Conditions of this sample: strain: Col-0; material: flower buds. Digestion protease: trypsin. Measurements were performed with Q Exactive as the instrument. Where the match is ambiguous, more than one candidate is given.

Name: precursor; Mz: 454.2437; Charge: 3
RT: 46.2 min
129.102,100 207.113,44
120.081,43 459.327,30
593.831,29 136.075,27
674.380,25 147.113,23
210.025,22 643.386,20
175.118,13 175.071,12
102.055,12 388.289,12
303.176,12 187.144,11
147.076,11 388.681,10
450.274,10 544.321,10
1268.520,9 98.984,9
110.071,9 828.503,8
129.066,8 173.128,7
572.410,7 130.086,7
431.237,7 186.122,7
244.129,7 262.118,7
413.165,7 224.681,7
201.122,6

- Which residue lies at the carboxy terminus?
  Arginine [R].

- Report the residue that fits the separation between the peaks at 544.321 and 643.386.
  Subtraction gives 99.065, which matches the residue mass of valine (V) (99.068).

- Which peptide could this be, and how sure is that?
  * SSGTEAGKVLQAGR | 0.99

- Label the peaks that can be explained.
  175.118 = y1, 303.176 = y3, 431.237 = y4, 544.321 = y5, 643.386 = y6, 828.503 = y8, 450.274 = y9(2+), 593.831 = y12(2+), 175.071 = b2, 147.076 = a2, 102.055 = imm(E)